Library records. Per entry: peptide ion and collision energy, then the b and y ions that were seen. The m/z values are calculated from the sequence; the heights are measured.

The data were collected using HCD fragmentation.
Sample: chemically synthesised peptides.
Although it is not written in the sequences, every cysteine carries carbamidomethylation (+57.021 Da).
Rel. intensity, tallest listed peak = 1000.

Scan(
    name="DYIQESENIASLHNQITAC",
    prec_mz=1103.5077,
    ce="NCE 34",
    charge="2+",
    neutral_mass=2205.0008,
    peaks={179.048: (891, "y1"), 250.086: (347, "y2"), 279.098: (1000, "b2"), 351.133: (153, "y3"), 392.182: (354, "b3"), 464.217: (29, "y4"), 520.240: (76, "b4"), 649.283: (160, "b5"), 706.319: (29, "y6"), 736.315: (28, "b6"), 843.378: (262, "y7"), 956.462: (64, "y8"), 979.400: (30, "b8"), 1043.494: (129, "y9"), 1092.484: (91, "b9"), 1114.531: (186, "y10"), 1227.615: (53, "y11"), 1341.658: (74, "y12"), 1470.701: (30, "y13"), 1500.697: (26, "b13"), 1557.733: (101, "y14"), 1614.740: (40, "b14"), 1686.775: (42, "y15"), 1742.798: (34, "b15")}
)

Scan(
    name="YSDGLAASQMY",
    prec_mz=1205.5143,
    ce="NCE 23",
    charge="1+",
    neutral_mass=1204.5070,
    peaks={182.081: (5, "y1"), 313.122: (34, "y2"), 366.130: (16, "b3"), 441.180: (67, "y3"), 528.212: (74, "y4"), 536.235: (82, "b5"), 599.249: (176, "y5"), 607.272: (280, "b6"), 670.286: (290, "y6"), 678.309: (644, "b7"), 765.341: (289, "b8"), 783.371: (42, "y7"), 840.392: (79, "y8"), 893.400: (666, "b9"), 955.419: (89, "y9"), 1024.440: (1000, "b10"), 1042.451: (28, "y10")}
)

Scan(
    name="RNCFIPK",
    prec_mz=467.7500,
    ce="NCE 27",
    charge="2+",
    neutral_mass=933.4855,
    peaks={147.113: (54, "y1"), 244.166: (804, "y2"), 271.151: (4, "b2"), 289.629: (32, "b4^2"), 332.678: (6, "y5^2"), 346.171: (15, "b5^2"), 357.250: (12, "y3"), 394.697: (4, "b6^2"), 431.182: (82, "b3"), 578.250: (219, "b4"), 664.349: (78, "y5"), 691.334: (1000, "b5"), 778.392: (2, "y6")}
)

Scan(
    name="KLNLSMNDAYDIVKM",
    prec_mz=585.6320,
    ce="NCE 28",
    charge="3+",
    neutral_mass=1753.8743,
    peaks={150.058: (382, "y1"), 242.186: (51, "b2"), 278.153: (681, "y2"), 278.676: (44, "b5^2"), 356.229: (59, "b3"), 377.222: (345, "y3"), 384.702: (218, "y6^2"), 401.218: (44, "b7^2"), 458.731: (403, "b8^2"), 469.313: (336, "b4"), 490.306: (289, "y4"), 494.250: (97, "b9^2"), 534.755: (33, "y9^2"), 556.345: (255, "b5"), 575.782: (44, "b10^2"), 605.333: (1000, "y5"), 633.295: (164, "b11^2"), 687.386: (379, "b6"), 768.396: (963, "y6"), 801.429: (109, "b7"), 839.433: (245, "y7"), 916.456: (665, "b8"), 954.460: (151, "y8"), 987.493: (508, "b9"), 1068.503: (93, "y9"), 1265.583: (129, "b11"), 1477.736: (46, "b13")}
)